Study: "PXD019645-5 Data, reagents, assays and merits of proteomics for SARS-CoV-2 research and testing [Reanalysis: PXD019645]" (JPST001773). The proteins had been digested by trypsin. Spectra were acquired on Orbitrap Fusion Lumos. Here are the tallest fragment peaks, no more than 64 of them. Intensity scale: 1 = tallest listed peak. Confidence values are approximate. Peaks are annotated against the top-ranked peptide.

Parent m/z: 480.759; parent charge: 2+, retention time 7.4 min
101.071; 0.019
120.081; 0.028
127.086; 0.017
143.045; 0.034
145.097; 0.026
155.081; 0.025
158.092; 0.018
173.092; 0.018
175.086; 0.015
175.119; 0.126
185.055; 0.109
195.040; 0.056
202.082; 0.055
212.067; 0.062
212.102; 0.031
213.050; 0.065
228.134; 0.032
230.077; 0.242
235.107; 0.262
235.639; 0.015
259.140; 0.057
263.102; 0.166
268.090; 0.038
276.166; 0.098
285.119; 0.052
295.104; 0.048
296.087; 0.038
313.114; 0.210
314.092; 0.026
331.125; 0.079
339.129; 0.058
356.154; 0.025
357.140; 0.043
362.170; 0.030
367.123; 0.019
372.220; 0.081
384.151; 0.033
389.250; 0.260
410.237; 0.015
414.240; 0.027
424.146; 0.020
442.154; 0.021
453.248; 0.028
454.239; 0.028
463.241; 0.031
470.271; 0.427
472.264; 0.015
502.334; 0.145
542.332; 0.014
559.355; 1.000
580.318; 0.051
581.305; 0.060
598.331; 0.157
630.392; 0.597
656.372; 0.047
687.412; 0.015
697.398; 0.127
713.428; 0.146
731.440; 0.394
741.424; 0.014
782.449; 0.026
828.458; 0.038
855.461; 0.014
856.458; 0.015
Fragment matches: 175.119 y1 +R; 276.166 y2 +T; 389.250 y3 +L; 502.334 y4 +I; 559.355 y5 +G; 630.392 y6 +A; 731.440 y7 +T; 230.077 b2 +DN; 331.125 b3 +T; 158.092 y1-NH3; 259.140 y2-NH3; 372.220 y3-NH3; 542.332 y5-NH3; 713.428 y7-H2O; 828.458 y8-NH3; 414.240 y8-H2O^2; 212.067 b2-H2O; 213.050 b2-NH3; 313.114 b3-H2O; 384.151 b4-H2O; 442.154 b5-NH3; 202.082 a2; 145.097 int(TA-CO); 155.081 int(TA-H2O); 173.092 int(TA)
Ranking:
  DNTAGILTR	near certain
Mods: none
Elemental formula: C39H69N13O15
Theoretical neutral mass: 959.5036 Da
Cleavages seen: 7 of 8
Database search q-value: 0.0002
Observed mass: 959.503 Da